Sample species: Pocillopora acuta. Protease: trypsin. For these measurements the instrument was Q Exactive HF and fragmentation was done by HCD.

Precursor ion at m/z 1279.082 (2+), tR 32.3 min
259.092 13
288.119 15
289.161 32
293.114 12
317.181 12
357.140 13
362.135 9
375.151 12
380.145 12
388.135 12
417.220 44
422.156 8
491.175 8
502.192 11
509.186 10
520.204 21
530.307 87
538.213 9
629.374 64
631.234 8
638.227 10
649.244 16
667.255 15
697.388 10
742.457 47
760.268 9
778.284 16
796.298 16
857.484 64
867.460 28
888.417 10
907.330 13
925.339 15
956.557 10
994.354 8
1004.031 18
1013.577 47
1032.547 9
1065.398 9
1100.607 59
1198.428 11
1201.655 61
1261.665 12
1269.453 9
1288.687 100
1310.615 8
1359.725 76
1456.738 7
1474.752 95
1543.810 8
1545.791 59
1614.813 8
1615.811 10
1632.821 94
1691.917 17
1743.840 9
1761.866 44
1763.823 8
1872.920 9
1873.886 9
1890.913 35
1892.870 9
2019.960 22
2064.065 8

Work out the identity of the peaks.
1288.687 [y12]; 1474.752 [y14]; 1632.821 [y16]; 530.307 [y4]; 1359.725 [y13]; 629.374 [y5]; 857.484 [y7]; 1201.655 [y11]; 1100.607 [y10]; 1545.791 [y15]; 742.457 [y6]; 1013.577 [y9]; 1761.866 [y17]; 417.220 [y3]; 1890.913 [y18]; 289.161 [y2]; 2019.960 [y19]; 520.204 [b5-H2O]; 778.284 [b7-H2O]; 796.298 [b7]; 649.244 [b6-H2O]; 288.119 [b3]; 925.339 [b8]; 667.255 [b6]; 907.330 [b8-H2O]; 357.140 [b4-H2O]; 259.092 [int(EE)]; 380.145 [int(ESY)]; 388.135 [int(EEE)]; 293.114 [int(YE)]; 375.151 [b4]; 1198.428 [b11]; 956.557 [y8]; 509.186 [int(ESYE)]; 1615.811 [y16-NH3]; 1743.840 [y17-H2O]; 1873.886 [y18-NH3]; 1872.920 [y18-H2O]; 362.135 [int(ESY-H2O)]; 538.213 [b5]; 1065.398 [b10-H2O]; 1614.813 [y16-H2O]; 422.156 [int(YEE)]; 994.354 [b9-H2O]; 1456.738 [y14-H2O]

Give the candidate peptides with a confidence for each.
#1 SAESYEEESADASTSGVDIVLQNR | 99%

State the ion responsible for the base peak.
You are looking at y12 at m/z 1288.687, which corresponds to the last 12 residues (STSGVDIVLQNR), charge 1+.

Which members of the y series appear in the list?
y2, y3, y4, y5, y6, y7, y8, y9, y10, y11, y12, y13, y14, y15, y16, y17, y18 and y19.

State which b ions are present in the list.
b3, b4, b5, b6, b7, b8 and b11.